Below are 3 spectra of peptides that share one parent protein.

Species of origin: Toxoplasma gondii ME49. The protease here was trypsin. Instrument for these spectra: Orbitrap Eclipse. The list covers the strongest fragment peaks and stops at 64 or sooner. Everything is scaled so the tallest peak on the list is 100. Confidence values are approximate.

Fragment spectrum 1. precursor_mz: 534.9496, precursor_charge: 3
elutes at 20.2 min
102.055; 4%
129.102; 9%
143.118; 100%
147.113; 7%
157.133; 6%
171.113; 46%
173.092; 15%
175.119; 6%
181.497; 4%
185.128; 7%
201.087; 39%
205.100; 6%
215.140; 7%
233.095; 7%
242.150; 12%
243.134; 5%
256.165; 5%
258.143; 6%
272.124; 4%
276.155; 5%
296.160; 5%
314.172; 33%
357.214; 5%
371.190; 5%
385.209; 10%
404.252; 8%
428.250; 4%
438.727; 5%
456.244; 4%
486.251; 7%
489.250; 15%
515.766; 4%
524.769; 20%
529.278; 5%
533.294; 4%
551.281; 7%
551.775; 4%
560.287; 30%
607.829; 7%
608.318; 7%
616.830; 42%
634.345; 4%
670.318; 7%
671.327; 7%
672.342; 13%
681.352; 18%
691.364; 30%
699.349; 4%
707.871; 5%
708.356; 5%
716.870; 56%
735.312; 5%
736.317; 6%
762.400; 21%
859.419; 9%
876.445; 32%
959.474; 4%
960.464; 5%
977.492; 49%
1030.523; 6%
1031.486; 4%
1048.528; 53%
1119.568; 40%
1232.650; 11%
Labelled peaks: {"imm. E": 102.055, "y1-H2O": 129.102, "a2": 143.118, "y1": 147.113, "int LA-CO": 157.133, "b2": 171.113, "int AT": 173.092, "int LA": 185.128, "int AE": 201.087, "int EL-CO": 215.140, "b3": 242.150, "int EL": 243.134, "int LAA": 256.165, "y2-H2O": 258.143, "y2": 276.155, "int AEL-H2O": 296.160, "int AEL": 314.172, "int LAAT": 357.214, "b4": 371.190, "int AELA": 385.209, "y3": 404.252, "y8^2": 438.727, "y9^2": 489.250, "y10-H2O^2": 515.766, "y10^2": 524.769, "precursor-NH3^3": 529.278, "y4": 533.294, "y11-H2O^2": 551.281, "y11-NH3^2": 551.775, "y11^2": 560.287, "y12-H2O^2": 607.829, "y12-NH3^2": 608.318, "y12^2": 616.830, "y5": 634.345, "y13-H2O^2": 672.342, "y13^2": 681.352, "y6": 691.364, "y14-H2O^2": 707.871, "y14-NH3^2": 708.356, "y14^2": 716.870, "y7": 762.400, "y8-NH3": 859.419, "y8": 876.445, "y9-H2O": 959.474, "y9-NH3": 960.464, "y9": 977.492, "y10-H2O": 1030.523, "y10": 1048.528, "y11": 1119.568, "y12": 1232.650}
Sequence: AVAELAATNAGTEKEK - near certain, 99%

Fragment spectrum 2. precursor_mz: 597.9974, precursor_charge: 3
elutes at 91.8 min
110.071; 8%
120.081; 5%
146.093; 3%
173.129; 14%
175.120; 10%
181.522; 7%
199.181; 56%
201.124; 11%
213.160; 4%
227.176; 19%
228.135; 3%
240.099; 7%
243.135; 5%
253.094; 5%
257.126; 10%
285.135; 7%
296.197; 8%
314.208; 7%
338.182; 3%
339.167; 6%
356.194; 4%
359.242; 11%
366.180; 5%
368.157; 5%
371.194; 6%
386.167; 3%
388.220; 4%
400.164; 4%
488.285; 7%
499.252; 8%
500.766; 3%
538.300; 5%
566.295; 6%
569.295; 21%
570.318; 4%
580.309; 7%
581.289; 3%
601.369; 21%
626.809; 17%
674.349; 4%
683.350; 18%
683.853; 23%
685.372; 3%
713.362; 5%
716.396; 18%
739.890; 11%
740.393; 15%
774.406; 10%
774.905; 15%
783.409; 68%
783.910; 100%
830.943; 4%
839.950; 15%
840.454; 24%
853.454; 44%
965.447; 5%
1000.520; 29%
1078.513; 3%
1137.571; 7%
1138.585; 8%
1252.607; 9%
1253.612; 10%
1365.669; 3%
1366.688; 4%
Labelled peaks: {"imm. H": 110.071, "imm. F": 120.081, "int LS-CO": 173.129, "y1": 175.120, "a2": 199.181, "int LS": 201.124, "b2": 227.176, "int LE": 243.135, "int DH": 253.094, "int HF": 285.135, "b3-H2O": 296.197, "b3": 314.208, "y3": 359.242, "int LDH": 366.180, "int DHF": 400.164, "y4": 488.285, "y8^2": 500.766, "y9^2": 569.295, "y5": 601.369, "y10^2": 626.809, "y11-H2O^2": 674.349, "y11^2": 683.350, "y11^2 M+1": 683.853, "y6": 716.396, "y12^2": 739.890, "y12^2 M+1": 740.393, "y13-H2O^2": 774.406, "y13-H2O^2 M+1": 774.905, "y13^2": 783.409, "y13^2 M+1": 783.910, "y14-H2O^2": 830.943, "y14^2": 839.950, "y14^2 M+1": 840.454, "y7": 853.454, "y8": 1000.520, "y9": 1137.571, "y10": 1252.607, "y10 M+1": 1253.612}
Sequence: LLSLLDHFHDLEALR - near certain, 99%

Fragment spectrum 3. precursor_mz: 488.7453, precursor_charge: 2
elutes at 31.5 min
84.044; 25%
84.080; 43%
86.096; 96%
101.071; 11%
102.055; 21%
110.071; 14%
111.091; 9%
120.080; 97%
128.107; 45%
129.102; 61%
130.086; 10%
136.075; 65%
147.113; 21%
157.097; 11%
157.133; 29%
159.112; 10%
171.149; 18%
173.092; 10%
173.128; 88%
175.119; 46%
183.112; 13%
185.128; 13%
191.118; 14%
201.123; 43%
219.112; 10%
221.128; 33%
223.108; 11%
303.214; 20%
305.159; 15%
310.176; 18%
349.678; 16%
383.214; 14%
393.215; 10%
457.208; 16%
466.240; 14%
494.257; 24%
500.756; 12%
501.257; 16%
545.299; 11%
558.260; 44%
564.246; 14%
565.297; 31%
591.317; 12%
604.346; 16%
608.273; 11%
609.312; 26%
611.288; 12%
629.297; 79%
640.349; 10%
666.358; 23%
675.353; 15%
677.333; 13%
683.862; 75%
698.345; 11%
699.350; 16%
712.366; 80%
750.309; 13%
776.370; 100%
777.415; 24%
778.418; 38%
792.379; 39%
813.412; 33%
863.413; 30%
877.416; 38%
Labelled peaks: {"imm. K-NH3": 84.080, "imm. F": 120.080, "y1-H2O": 129.102, "y1-NH3": 130.086, "imm. Y": 136.075, "y1": 147.113, "a2": 173.128, "b2-H2O": 183.112, "b2": 201.123, "y2": 310.176, "y3-CH4SO": 393.215, "y3": 457.208, "y4-CH4SO": 494.257, "y4": 558.260, "y5-CH4SO": 565.297, "y5-H2O": 611.288, "y5": 629.297, "y6-CH4SO": 712.366, "y6": 776.370, "y7-CH4SO": 813.412, "y7": 877.416}
Sequence: VTFATM(ox)YK - near certain, 99%

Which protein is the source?
Transmembrane protein (TGME49_289380, S8F388).

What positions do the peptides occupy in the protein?
LLSLLDHFHDLEALR (581-595), AVAELAATNAGTEKEK (751-766), VTFATMYK (787-794).

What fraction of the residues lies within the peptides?
Residue count: 39 covered of 921 total (4%).